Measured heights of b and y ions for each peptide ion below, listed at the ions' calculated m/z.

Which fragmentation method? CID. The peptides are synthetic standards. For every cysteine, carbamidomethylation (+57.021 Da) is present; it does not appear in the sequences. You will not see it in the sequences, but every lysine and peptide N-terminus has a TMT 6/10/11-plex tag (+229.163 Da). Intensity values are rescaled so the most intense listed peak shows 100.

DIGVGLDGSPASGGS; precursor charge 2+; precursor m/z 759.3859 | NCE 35
(307.125,5.00%) y4
(345.197,3.00%) b1
(458.281,11.00%) b2
(475.215,58.01%) y6
(515.303,4.00%) b3
(562.247,7.00%) y7
(614.371,35.01%) b4
(619.268,9.00%) y8
(671.393,14.00%) b5
(734.295,16.00%) y9
(784.477,28.00%) b6
(847.379,2.00%) y10
(899.504,17.00%) b7
(904.401,24.00%) y11
(956.525,8.00%) b8
(1003.469,2.00%) y12
(1043.557,100.00%) b9
(1060.491,13.00%) y13
(1173.575,2.00%) y14
(1211.647,17.00%) b11
(1298.679,6.00%) b12
(1355.700,1.00%) b13

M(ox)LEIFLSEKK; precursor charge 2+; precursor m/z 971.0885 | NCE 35
(376.276,34.01%) y1
(377.206,14.00%) b1
(490.290,13.00%) b2
(531.850,6.00%) y5++
(605.384,10.00%) y6++
(619.332,39.99%) b3
(661.926,18.99%) y7++
(726.447,4.00%) y8++
(732.416,39.99%) b4
(733.534,100.00%) y2
(783.454,36.01%) b9++
(862.576,50.98%) y3
(879.485,32.01%) b5
(949.608,97.02%) y4
(992.569,32.01%) b6
(1062.692,43.99%) y5
(1079.601,13.00%) b7
(1208.643,45.00%) b8
(1209.761,100.00%) y6
(1322.845,64.01%) y7
(1451.887,32.01%) y8
(1564.971,35.01%) y9
(1565.901,37.01%) b9

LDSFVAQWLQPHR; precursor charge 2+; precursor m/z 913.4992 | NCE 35
(312.178,3.00%) y2
(343.254,13.00%) b1
(409.231,41.99%) y3
(458.281,79.00%) b2
(518.278,1.00%) y8++
(537.289,17.00%) y4
(545.313,18.01%) b3
(641.346,2.00%) y10++
(650.373,20.00%) y5
(684.862,1.00%) y11++
(692.382,39.99%) b4
(742.376,2.00%) y12++
(791.450,50.98%) b5
(826.443,5.00%) b12++
(836.453,37.01%) y6
(862.487,36.01%) b6
(964.511,26.00%) y7
(990.546,43.99%) b7
(1035.548,58.01%) y8
(1134.617,34.01%) y9
(1176.625,24.00%) b8
(1281.685,17.00%) y10
(1289.709,37.01%) b9
(1368.717,100.00%) y11
(1417.768,66.99%) b10
(1483.744,36.01%) y12
(1514.820,1.00%) b11
(1651.879,18.01%) b12

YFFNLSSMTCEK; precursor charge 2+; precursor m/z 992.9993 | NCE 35
(376.276,68.99%) y1
(393.234,49.00%) b1
(505.318,13.00%) y2
(536.254,4.00%) y7++
(540.302,49.00%) b2
(592.796,9.00%) y8++
(649.818,2.00%) y9++
(665.349,27.00%) y3
(687.370,42.99%) b3
(723.352,18.99%) y10++
(766.397,41.99%) y4
(796.886,4.00%) y11++
(801.413,87.99%) b4
(897.437,38.99%) y5
(914.497,100.00%) b5
(1001.529,13.00%) b6
(1071.501,99.02%) y7
(1088.561,17.00%) b7
(1184.585,28.00%) y8
(1219.602,21.00%) b8
(1298.628,43.99%) y9
(1320.650,17.00%) b9
(1445.697,39.99%) y10
(1480.680,4.00%) b10
(1592.765,58.01%) y11
(1609.723,42.99%) b11

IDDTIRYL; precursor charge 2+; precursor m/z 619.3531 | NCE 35
(295.165,5.00%) y2
(343.254,36.01%) b1
(448.230,2.00%) y7++
(451.266,4.00%) y3
(458.281,52.98%) b2
(472.274,68.99%) b6++
(553.806,93.02%) b7++
(564.350,62.01%) y4
(573.308,100.00%) b3
(665.398,85.99%) y5
(674.356,16.00%) b4
(780.425,37.01%) y6
(787.440,13.00%) b5
(895.452,13.00%) y7

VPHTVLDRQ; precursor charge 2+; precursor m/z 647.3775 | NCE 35
(303.178,13.00%) y2
(329.239,37.99%) b1
(382.237,1.00%) b5++
(418.204,1.00%) y3
(426.291,2.00%) b2
(438.779,1.00%) b6++
(483.262,6.00%) y8++
(496.292,2.00%) b7++
(531.289,5.00%) y4
(563.350,3.00%) b3
(574.343,24.00%) b8++
(630.357,12.00%) y5
(664.398,3.00%) b4
(731.405,6.00%) y6
(763.466,3.00%) b5
(868.464,3.00%) y7
(876.550,2.00%) b6
(965.516,100.00%) y8
(991.577,17.00%) b7

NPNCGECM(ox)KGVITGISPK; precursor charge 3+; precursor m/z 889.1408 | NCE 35
(344.213,50.00%) b1
(376.276,25.00%) y1
(473.328,100.00%) y2
(560.361,50.00%) y3
(730.466,50.00%) y5
(831.514,75.00%) y6
(861.412,50.00%) b11++
(917.954,50.00%) b12++
(944.598,75.00%) y7
(968.478,50.00%) b13++
(996.989,25.00%) b14++
(1053.531,75.00%) b15++
(1097.047,50.00%) b16++
(1161.605,100.00%) y17++

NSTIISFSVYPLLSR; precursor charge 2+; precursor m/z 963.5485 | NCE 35
(344.213,15.00%) b1
(375.235,2.00%) y3
(431.245,16.00%) b2
(488.319,14.00%) y4
(532.293,50.98%) b3
(541.306,2.00%) y9++
(584.822,5.00%) y10++
(585.372,32.01%) y5
(645.377,75.98%) b4
(697.906,3.00%) y12++
(748.435,30.00%) y6
(758.461,60.01%) b5
(791.946,4.00%) y14++
(845.493,50.00%) b6
(847.504,15.00%) y7
(934.536,49.00%) y8
(992.561,21.00%) b7
(1079.593,18.99%) b8
(1081.604,52.00%) y9
(1168.636,100.00%) y10
(1178.662,21.00%) b9
(1281.720,79.00%) y11
(1341.725,38.99%) b10
(1394.804,21.00%) y12
(1495.852,18.01%) y13
(1551.862,4.00%) b12
(1582.884,18.99%) y14
(1664.946,4.00%) b13
(1751.978,7.00%) b14

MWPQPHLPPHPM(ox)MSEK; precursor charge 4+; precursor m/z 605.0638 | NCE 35
(361.211,4.76%) b1
(362.199,1.19%) y4++
(376.276,19.04%) y1
(471.247,2.38%) y10+++
(484.243,100.00%) y6++
(503.760,32.15%) b6++
(505.318,14.28%) y2
(516.610,1.19%) b11+++
(516.934,9.52%) y11+++
(547.290,28.56%) b2
(549.285,65.48%) y12+++
(552.773,9.52%) y7++
(560.302,25.00%) b7++
(565.621,20.24%) b12+++
(592.350,32.15%) y3
(609.302,2.38%) b13+++
(624.322,2.38%) y14+++
(638.312,3.57%) b14+++
(644.343,7.14%) b3
(649.825,70.21%) y9++
(657.355,2.38%) b9++
(681.326,7.14%) b15+++
(686.348,3.57%) y15+++
(706.367,33.33%) y10++
(723.391,40.48%) y4
(725.884,96.44%) b10++
(772.401,32.15%) b4
(774.897,13.10%) y11++
(823.423,42.85%) y12++
(870.426,3.57%) y5
(967.479,2.38%) y6
(1006.513,3.57%) b6
(1119.597,11.90%) b7
(1298.643,1.19%) y9

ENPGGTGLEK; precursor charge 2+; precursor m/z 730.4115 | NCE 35
(359.213,32.01%) b1
(376.276,39.99%) y1
(445.761,2.00%) y7++
(473.256,56.98%) b2
(494.287,5.00%) y8++
(505.318,26.00%) y2
(551.309,4.00%) y9++
(570.308,7.00%) b3
(618.402,7.00%) y3
(627.330,15.00%) b4
(675.424,25.00%) y4
(684.351,8.00%) b5
(776.472,10.00%) y5
(785.399,10.00%) b6
(833.493,18.01%) y6
(842.421,8.00%) b7
(890.514,15.00%) y7
(955.505,12.00%) b8
(987.567,100.00%) y8
(1084.547,35.01%) b9
(1101.610,32.01%) y9